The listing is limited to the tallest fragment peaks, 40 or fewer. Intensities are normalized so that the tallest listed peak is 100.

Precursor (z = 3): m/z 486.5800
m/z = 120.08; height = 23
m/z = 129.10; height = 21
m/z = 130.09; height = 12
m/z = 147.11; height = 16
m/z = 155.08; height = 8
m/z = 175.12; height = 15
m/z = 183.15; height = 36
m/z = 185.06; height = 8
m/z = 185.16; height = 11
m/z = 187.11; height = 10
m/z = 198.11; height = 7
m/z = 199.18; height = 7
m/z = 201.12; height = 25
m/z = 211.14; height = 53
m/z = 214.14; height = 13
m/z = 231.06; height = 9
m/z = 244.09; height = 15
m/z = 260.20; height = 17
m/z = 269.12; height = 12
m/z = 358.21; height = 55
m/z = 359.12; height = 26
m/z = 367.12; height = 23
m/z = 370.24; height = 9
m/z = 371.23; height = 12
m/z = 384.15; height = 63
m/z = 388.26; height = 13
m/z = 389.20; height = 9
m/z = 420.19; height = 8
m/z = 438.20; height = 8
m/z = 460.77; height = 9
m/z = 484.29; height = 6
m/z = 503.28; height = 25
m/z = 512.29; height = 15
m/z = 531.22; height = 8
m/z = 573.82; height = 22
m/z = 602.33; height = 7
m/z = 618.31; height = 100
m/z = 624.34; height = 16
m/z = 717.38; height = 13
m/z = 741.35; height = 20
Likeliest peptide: PLFPGNDVDDQLK (0.99)
Modifications: none
Monoisotopic mass: 1456.7198 Da
Explained intensity: 74%
Bond coverage: 9 of 12
Species: Homo sapiens
Observed mass: 1456.718 Da
Residues the ladder does not order: P1-L2, P4-G5, N6-D7
Fragment matches:
120.08 → imm F
129.10 → y1-18
130.09 → y1-17
147.11 → y1
155.08 → internal-PG
183.15 → a2
211.14 → b2
231.06 → internal-DD
244.09 → internal-DQ
260.20 → y2
269.12 → internal-PGN
358.21 → b3
359.12 → internal-DDQ
370.24 → y3-18
371.23 → y3-17
384.15 → internal-PGND
388.26 → y3
484.29 → a5
503.28 → y4
512.29 → b5
618.31 → y5
717.38 → y6
741.35 → b7

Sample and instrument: Biological source: Homo sapiens. Enzyme: trypsin. Peptide fragmentation: HCD.